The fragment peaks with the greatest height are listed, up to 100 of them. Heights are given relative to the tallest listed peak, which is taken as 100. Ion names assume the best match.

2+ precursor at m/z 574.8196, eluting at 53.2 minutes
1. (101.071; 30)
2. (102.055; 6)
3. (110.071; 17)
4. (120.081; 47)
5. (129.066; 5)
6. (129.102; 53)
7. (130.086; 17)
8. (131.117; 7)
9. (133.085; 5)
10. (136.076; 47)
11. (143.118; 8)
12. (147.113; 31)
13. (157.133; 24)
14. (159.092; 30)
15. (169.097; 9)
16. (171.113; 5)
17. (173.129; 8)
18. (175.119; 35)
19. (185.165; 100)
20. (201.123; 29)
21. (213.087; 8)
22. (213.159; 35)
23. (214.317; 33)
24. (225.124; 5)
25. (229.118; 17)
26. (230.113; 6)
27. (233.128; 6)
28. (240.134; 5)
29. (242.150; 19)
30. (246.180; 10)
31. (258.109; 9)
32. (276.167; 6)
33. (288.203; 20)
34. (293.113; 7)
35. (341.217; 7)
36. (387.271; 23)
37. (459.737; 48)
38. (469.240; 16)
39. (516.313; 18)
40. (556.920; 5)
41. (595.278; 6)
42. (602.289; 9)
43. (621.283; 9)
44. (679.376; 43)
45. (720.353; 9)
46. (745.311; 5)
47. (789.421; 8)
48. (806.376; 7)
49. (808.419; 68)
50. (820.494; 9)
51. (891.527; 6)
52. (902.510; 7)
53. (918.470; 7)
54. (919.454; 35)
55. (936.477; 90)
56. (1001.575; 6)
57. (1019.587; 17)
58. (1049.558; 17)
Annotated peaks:
ion	m/z
y1 +R	175.119
y2 +L	288.203
y3 +V	387.271
y4 +E	516.313
y5 +Y	679.376
y6 +E	808.419
y7 +Q	936.477
y8 +L	1049.558
b2 +VL	213.159
b3 +Q	341.217
y7-H2O	918.470
y7-NH3	919.454
y7-H2O^2+	459.737
a2	185.165
internal EV-CO	201.123
internal EV	229.118
internal QE-CO	230.113
internal LQ	242.150
internal QE	258.109
internal EY	293.113
immonium Q	101.071
immonium E	102.055
immonium Y	136.076
Proposed sequence: VLQEYEVLR
Chance of being right: 99%
Other contenders: none
PTMs: none
Chemical formula: C52H85N13O16
Cleavages seen: 8 of 8
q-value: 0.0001
Precursor neutral mass: 1147.625 Da

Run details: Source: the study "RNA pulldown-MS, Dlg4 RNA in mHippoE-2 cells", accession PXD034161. Organism: Mus musculus. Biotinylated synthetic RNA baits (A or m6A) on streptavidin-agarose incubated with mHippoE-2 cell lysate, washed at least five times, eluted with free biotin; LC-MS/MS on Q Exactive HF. Recorded for this sample: strain: mHippoE-2; material: hippocampal cell line lysate; extract: RNA pulldown, streptavidin-agarose, biotin elution. For digestion, trypsin was used. Spectrometer: Q Exactive HF.